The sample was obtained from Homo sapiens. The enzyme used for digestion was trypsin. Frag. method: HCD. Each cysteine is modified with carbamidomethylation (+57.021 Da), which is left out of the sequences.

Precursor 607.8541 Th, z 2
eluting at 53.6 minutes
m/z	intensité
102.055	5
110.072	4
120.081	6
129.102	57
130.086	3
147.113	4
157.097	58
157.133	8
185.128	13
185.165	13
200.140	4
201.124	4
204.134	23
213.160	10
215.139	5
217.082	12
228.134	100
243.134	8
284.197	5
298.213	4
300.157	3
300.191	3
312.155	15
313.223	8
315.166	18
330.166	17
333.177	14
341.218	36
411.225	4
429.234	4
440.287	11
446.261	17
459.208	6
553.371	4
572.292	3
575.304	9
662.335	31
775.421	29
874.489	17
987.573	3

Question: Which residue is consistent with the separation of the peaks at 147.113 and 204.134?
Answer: Gap: 57.021 | Match: glycine (G) | Residue mass: 57.021

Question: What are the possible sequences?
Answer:
- [Carbamyl]-LALVISELEGK, very strong, 99%

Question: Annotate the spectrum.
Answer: y1 (147.113), y2 (204.134), y3 (333.177), y4 (446.261), y5 (575.304), y6 (662.335), y7 (775.421), y8 (874.489), y9 (987.573), b1 (157.097), b2 (228.134), b3 (341.218), b4 (440.287), b5 (553.371), y1-17 (130.086), y3-18 (315.166), y4-17 (429.234), a1 (129.102), a2 (200.140), a3 (313.223), internal-AL-28 (157.133), internal-AL (185.128), internal-LV-28 (185.165), internal-IS (201.124), internal-LV (213.160), internal-EL-28 (215.139), internal-SE (217.082), internal-EL (243.134), internal-ALV (284.197), internal-LEG (300.157), internal-VIS (300.191), internal-ISE-18 (312.155), internal-ISE (330.166), internal-SELE (459.208), imm E (102.055)

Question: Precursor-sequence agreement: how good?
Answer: The m/z calculates to 607.8532, so the error is +1.5 ppm.

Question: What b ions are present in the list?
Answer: b1, b2, b3, b4 and b5.

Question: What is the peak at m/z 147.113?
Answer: The annotation at m/z 147.113 is y1, which stands for the last residue (K), charge 1+.

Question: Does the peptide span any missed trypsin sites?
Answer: Zero missed sites.